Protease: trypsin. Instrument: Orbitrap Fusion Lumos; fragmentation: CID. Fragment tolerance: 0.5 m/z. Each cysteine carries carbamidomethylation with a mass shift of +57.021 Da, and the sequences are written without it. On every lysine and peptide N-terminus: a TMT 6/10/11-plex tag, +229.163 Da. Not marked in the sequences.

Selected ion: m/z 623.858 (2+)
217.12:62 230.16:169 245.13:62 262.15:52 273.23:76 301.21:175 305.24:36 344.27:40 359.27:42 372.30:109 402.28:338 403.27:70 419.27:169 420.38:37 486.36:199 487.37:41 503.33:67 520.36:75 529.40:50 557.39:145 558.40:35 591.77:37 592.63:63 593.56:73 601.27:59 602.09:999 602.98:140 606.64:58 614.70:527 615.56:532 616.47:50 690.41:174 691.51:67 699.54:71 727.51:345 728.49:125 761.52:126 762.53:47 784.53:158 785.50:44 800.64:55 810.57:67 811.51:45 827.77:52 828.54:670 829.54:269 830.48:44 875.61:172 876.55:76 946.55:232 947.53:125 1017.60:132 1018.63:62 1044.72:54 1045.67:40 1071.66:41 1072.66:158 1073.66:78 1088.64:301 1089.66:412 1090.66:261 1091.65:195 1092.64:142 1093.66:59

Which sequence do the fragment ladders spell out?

The precursor m/z of 623.858 at charge 2+ translates to a neutral mass of 1245.701 Da.

y ions in order from the C-terminus, measured from water plus a proton (19.018):
y 419.27: +400.25 = an unassigned stretch
y 520.36: +101.09 = T
y 690.41: +170.05 = a gap that may be A + V, or G + L/I (this step gives no order)
y 761.52: +71.11 = A
y 875.61: +114.09 = N
y 946.55: +70.94 = A
Last y -> MH+ (whole peptide): 300.16 = A with the terminal +229.16

From a start of one proton (1.007), the b ions read from the N-terminal end:
b1 301.21: +300.20 = A with the terminal +229.16
b2 372.30: +71.09 = A
b3 486.36: +114.06 = N
b4 557.39: +71.03 = A
b6 727.51: +170.12 = a gap that may be A + V, or G + L/I (this step gives no order)
b7 828.54: +101.03 = T
b9 1072.66: +244.12 = a gap that may be D + E, or F + P, or L/I + M, or M(+15.99) + P (this step gives no order)
Last b -> MH+ - H2O (whole peptide): 156.04 = R

Partial sequence: AANA[170.12]T[244.12]R.

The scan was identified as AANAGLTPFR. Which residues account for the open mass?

GL accounts for the 170.12 gap (calc. 170.106).
PF accounts for the 244.12 gap (calc. 244.121).
Total: 1245.703 Da calculated, 1245.701 Da from the precursor.

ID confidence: high
Fragment ions:
a1	273.23
b1	301.21
y2-NH3	305.24
a2	344.27
b2	372.30
y3-NH3	402.28
y3-NH3 isotope	403.27
y3	419.27
y3 isotope	420.38
b3	486.36
b3 isotope	487.37
y4-NH3	503.33
y4	520.36
a4	529.40
b4	557.39
b4 isotope	558.40
prec-H2O²⁺	614.70
y6	690.41
y6 isotope	691.51
a6	699.54
b6	727.51
b6 isotope	728.49
y7	761.52
y7 isotope	762.53
a7	800.64
b7-H2O	810.57
b7	828.54
b7 isotope	829.54
y8	875.61
y8 isotope	876.55
y9	946.55
y9 isotope	947.53
a9	1044.72
b9	1072.66
b9 isotope	1073.66